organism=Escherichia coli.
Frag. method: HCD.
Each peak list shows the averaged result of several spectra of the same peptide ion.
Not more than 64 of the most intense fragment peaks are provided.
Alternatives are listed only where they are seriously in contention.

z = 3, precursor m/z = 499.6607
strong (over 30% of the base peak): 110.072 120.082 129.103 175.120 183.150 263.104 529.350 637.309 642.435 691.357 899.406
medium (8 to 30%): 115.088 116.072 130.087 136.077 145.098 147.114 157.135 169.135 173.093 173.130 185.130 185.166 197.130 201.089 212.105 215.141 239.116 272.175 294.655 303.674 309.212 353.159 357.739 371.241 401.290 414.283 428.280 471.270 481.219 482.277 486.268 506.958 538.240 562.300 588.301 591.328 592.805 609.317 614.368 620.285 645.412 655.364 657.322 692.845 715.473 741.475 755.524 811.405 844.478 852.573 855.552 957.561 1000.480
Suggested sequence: KKQFLPLIQLLR
Posterior probability: 99%
PTMs: none; Formula: C72H125N19O15; Order taken from the database: Q3-L5
Ions assigned: 175.12 = y1 | 401.29 = y3 | 529.35 = y4 | 642.44 = y5 | 755.52 = y6 | 852.57 = y7 | 129.10 = b2++ | 645.41 = b5 | 855.55 = b7 | 428.28 = b7++ | 486.27 = int(QFLP) | 120.08 = immonium F